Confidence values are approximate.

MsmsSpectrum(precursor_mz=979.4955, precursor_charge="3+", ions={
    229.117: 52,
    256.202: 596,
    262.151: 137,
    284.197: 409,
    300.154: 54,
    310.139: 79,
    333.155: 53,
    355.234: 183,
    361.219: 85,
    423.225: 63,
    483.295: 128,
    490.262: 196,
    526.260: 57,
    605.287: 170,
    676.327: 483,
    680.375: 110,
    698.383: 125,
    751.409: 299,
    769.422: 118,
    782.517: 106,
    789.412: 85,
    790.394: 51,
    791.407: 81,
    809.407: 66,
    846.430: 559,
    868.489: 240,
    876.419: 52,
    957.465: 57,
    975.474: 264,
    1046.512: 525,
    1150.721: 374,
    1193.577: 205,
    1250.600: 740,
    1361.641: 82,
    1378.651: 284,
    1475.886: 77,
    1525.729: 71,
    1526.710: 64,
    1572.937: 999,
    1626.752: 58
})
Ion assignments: {"int. EV": 229.12, "a2": 256.20, "y2": 262.15, "b2": 284.20, "int. EGI": 300.15, "int. FQG": 333.16, "b3": 355.23, "y3": 361.22, "b4": 483.30, "y4": 490.26, "y5": 605.29, "y6": 676.33, "b7-H2O": 680.38, "b7": 698.38, "b8-H2O": 751.41, "b8": 769.42, "y7": 789.41, "y8": 846.43, "b9": 868.49, "y9-H2O": 957.47, "y9": 975.47, "y10": 1046.51, "y11": 1193.58, "y12": 1250.60, "y13-NH3": 1361.64, "y13": 1378.65, "y14": 1525.73}
Interpretation: [+57.0215]-LLAQGGTAVGTGINTFQGFAEGIADEVSR
Conf.: 75%

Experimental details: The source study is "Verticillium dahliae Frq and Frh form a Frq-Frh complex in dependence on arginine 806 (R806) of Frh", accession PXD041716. The sample originates from Verticillium dahliae JR2. Cleaved with trypsin. Acquisition was done on Q Exactive HF. Peaks come from MaxQuant's processed lists, in which most multiply charged fragments are given as 1+.